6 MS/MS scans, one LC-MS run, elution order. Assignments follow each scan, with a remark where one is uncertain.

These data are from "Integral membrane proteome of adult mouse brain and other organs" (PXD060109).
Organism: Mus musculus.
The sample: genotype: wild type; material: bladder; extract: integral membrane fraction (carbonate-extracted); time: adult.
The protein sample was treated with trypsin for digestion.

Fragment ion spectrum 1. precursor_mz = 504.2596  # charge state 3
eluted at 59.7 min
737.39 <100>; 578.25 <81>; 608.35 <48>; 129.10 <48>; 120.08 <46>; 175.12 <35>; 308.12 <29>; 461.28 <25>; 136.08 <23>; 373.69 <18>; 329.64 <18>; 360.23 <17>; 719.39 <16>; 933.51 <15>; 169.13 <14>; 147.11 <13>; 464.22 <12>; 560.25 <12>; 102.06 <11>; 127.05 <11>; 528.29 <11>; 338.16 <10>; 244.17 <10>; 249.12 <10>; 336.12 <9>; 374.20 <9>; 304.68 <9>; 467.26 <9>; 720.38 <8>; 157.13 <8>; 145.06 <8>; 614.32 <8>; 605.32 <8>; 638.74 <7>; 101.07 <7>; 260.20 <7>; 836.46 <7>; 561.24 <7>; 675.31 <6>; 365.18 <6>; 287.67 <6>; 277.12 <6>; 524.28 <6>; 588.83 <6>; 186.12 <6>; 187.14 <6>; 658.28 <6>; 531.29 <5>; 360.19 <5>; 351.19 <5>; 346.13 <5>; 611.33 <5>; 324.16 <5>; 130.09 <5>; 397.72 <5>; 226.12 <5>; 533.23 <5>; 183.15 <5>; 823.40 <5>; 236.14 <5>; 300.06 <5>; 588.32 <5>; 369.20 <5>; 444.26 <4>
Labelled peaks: 175.12 -> y1 +R; 360.23 -> y3 +GK; 461.28 -> y4 +T; 608.35 -> y5 +F; 304.68 -> y5 2+; 737.39 -> y6 +E; 369.20 -> y6 2+; 836.46 -> y7 +V; 933.51 -> y8 +P; 467.26 -> y8 2+; 524.28 -> y9 2+ +N; 588.32 -> y10 2+ +K; 336.12 -> b2 +[Carbamidomethyl]-DY; 464.22 -> b3 +K; 578.25 -> b4 +N; 675.31 -> b5 +P; 338.16 -> b5 2+; 444.26 -> y4-NH3; 719.39 -> y6-H2O; 360.19 -> y6-H2O 2+; 560.25 -> b4-H2O; 658.28 -> b5-NH3; 329.64 -> b5-NH3 2+; 145.06 -> a1; 308.12 -> a2; 186.12 -> int(GK); 249.12 -> int(FT); 277.12 -> int(EF); 102.06 -> imm(E); 120.08 -> imm(F); 136.08 -> imm(Y)
Interpretation: [Carbamidomethyl]-DYKNPVEFTGKR
Confidence in the match: about even, 60%
Not ruled out: D[Carbamidomethyl]YKNPVEFTGKR (less likely, 10%)

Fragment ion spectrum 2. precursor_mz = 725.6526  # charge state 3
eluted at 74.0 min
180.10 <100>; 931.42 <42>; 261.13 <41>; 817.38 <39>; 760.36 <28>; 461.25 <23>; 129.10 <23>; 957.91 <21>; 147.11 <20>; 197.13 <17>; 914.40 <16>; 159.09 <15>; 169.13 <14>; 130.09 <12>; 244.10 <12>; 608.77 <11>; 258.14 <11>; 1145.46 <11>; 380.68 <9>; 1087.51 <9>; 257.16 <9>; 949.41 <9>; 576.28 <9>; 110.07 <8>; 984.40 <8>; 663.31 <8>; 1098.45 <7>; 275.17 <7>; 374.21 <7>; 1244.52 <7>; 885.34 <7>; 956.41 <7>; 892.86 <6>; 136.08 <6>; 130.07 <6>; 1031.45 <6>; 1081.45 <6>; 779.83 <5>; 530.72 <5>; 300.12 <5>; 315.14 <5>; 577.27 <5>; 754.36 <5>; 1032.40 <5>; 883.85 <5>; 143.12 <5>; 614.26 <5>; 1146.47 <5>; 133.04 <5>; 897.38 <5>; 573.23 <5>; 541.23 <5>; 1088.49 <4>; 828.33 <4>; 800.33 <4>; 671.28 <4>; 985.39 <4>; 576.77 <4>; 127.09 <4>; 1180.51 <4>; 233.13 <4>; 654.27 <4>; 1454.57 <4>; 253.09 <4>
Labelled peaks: 147.11 -> y1 +K; 275.17 -> y2 +Q; 461.25 -> y3 +W; 576.28 -> y4 +D; 663.31 -> y5 +S; 760.36 -> y6 +P; 380.68 -> y6 2+; 817.38 -> y7 +G; 931.42 -> y8 +N; 1087.51 -> y10 +GV; 779.83 -> y13 2+ +HC[Carbamidomethyl]C[Propionamide]; 957.91 -> y16 2+ +LQD; 1031.45 -> y17 2+ +M[Oxidation]; 261.13 -> b2 +LM[Oxidation]; 374.21 -> b3 +L; 754.36 -> b6 +QDH; 914.40 -> b7 +C[Carbamidomethyl]; 1145.46 -> b9 +C[Propionamide]G; 573.23 -> b9 2+; 1244.52 -> b10 +V; 800.33 -> b14 2+; 129.10 -> y1-H2O; 130.09 -> y1-NH3; 257.16 -> y2-H2O; 258.14 -> y2-NH3; 828.33 -> y14-H2O 2+; 892.86 -> y15-NH3 2+; 949.41 -> y16-NH3 2+; 197.13 -> b2-CH4SO; 671.28 -> b11-NH3 2+; 233.13 -> a2; 253.09 -> int(DH); 300.12 -> int(PSD); 315.14 -> int(WQ); 110.07 -> imm(H); 133.04 -> imm(C(cam)); 159.09 -> imm(W)
Interpretation: LM[Oxidation]LQDHC[Carbamidomethyl]C[Propionamide]GVNGPSDWQK
Confidence in the match: highly likely, 85%
Not ruled out: -
Formula: C90H139N27O30S3 | Theoretical neutral mass: 2173.9343 Da | Intensity explained: 65% | Order not fixed by the main ion series: Q4-D5

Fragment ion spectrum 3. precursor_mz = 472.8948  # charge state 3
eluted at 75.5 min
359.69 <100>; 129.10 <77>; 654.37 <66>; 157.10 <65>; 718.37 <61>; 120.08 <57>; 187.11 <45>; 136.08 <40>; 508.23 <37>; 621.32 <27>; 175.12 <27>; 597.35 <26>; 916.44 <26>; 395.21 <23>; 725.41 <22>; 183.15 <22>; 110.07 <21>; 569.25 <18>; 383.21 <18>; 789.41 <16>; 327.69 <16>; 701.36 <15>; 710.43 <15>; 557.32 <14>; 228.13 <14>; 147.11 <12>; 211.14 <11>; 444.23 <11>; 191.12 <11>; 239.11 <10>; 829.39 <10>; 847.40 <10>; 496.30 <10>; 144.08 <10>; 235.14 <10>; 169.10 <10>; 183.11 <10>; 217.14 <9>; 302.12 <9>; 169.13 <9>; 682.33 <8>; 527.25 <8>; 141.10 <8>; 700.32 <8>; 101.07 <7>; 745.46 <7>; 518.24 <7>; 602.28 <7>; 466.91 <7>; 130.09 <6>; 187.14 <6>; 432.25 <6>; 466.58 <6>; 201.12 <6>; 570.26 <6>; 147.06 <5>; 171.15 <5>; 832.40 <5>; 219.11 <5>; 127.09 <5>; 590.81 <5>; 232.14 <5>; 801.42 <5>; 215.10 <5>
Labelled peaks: 175.12 -> y1 +R; 232.14 -> y2 +G; 395.21 -> y3 +Y; 569.25 -> y4 +C[Propionamide]; 682.33 -> y5 +L; 829.39 -> y6 +F; 916.44 -> y7 +S; 527.25 -> y8 2+ +H; 518.24 -> y8-H2O 2+; 570.26 -> b5-H2O; 235.14 -> a2; 110.07 -> imm(H); 120.08 -> imm(F); 136.08 -> imm(Y)
Interpretation: VYTHSFLC[Propionamide]YGR
Confidence in the match: more likely than not, 75%
Not ruled out: -

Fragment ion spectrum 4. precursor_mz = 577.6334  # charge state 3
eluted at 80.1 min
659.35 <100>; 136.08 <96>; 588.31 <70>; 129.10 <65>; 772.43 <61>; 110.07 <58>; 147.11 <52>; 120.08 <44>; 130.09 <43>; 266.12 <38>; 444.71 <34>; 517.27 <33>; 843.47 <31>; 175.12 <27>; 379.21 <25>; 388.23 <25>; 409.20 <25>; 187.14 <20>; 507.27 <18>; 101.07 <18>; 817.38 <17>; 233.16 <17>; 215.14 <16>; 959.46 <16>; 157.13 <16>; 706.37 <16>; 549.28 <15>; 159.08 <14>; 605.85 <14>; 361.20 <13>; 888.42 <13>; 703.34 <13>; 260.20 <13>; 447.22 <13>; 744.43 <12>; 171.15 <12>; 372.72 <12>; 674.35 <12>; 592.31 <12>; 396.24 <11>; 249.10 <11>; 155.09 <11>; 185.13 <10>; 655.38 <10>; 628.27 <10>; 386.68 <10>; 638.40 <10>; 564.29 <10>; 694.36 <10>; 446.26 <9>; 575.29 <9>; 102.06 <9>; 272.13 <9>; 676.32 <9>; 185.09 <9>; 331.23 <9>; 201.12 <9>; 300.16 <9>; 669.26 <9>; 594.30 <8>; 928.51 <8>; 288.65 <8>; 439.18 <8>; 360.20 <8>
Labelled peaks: 175.12 -> y1 +R; 388.23 -> y3 +VN; 517.27 -> y4 +E; 588.31 -> y5 +A; 659.35 -> y6 +A; 772.43 -> y7 +L; 843.47 -> y8 +A; 447.22 -> b3 +FLE[Carbamidomethyl]; 575.29 -> b4 +Q; 703.34 -> b5 +Q; 817.38 -> b6 +N; 888.42 -> b7 +A; 959.46 -> b8 +A; 272.13 -> y2-NH3; 233.16 -> a2; 300.16 -> int(AEV); 101.07 -> imm(Q); 102.06 -> imm(E); 120.08 -> imm(F)
Interpretation: FLE[Carbamidomethyl]QQNAALAAEVNR
Confidence in the match: about even, 40%
Not ruled out: [Carbamidomethyl]-FLEQQNAALAAEVNR (less likely, 35%)

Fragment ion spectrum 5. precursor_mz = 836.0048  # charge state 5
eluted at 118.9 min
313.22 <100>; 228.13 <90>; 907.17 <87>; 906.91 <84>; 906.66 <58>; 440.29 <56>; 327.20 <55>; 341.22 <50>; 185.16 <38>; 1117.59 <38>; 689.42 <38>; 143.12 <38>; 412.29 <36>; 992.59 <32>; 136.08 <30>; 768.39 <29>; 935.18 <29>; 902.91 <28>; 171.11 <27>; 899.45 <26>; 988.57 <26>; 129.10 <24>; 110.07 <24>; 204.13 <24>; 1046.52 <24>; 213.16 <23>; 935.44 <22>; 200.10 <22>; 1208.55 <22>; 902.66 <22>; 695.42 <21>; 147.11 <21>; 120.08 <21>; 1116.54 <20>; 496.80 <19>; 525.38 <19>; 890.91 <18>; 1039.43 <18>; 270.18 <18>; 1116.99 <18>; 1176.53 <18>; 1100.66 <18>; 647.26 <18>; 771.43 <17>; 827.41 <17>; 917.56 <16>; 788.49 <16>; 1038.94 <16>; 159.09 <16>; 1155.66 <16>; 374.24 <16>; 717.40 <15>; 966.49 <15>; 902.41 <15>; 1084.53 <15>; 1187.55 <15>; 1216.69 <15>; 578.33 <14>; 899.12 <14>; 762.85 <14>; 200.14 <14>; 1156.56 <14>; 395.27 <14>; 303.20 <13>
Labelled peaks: no assignments
Interpretation: no peptide assigned

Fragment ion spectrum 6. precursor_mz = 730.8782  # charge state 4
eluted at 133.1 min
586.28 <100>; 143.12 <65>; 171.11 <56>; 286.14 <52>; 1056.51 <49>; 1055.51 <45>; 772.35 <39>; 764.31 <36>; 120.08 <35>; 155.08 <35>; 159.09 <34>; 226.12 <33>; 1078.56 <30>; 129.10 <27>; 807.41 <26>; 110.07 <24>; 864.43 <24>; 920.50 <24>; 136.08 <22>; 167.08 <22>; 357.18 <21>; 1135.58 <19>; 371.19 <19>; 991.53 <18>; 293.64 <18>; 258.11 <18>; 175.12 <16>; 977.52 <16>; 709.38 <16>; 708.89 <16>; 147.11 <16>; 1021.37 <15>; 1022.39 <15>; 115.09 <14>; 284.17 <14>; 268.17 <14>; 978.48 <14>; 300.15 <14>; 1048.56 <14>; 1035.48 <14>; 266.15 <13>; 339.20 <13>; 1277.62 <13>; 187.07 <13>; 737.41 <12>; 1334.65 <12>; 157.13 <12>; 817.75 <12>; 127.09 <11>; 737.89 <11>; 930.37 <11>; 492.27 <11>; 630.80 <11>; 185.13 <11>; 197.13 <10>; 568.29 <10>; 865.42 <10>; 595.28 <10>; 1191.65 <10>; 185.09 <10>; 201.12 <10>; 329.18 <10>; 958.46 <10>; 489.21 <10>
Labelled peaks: 147.11 -> y1 +K; 492.27 -> y4 +HAH; 807.41 -> y7 +SDL; 920.50 -> y8 +L; 991.53 -> y9 +A; 1078.56 -> y10 +S; 1191.65 -> y11 +L; 708.89 -> y14 2+ +PGA; 817.75 -> y24 3+; 171.11 -> b2 +VA; 286.14 -> b3 +D; 357.18 -> b4 +A; 865.42 -> b18 2+; 129.10 -> y1-H2O; 143.12 -> a2; 329.18 -> a4; 226.12 -> int(PGA); 268.17 -> int(LPG); 300.15 -> int(DAL); 339.20 -> int(LPGA); 371.19 -> int(ADAL); 110.07 -> imm(H)
Interpretation: VADALANAAGH[Carbamidomethyl]LDDLPGALSALSDLHAHK
Confidence in the match: less likely, 15%
Not ruled out: VADALANAAGHLD[Carbamidomethyl]DLPGALSALSDLHAHK (less likely, 5%); VADALANAAGHLDD[Carbamidomethyl]LPGALSALSDLHAHK (less likely, 5%)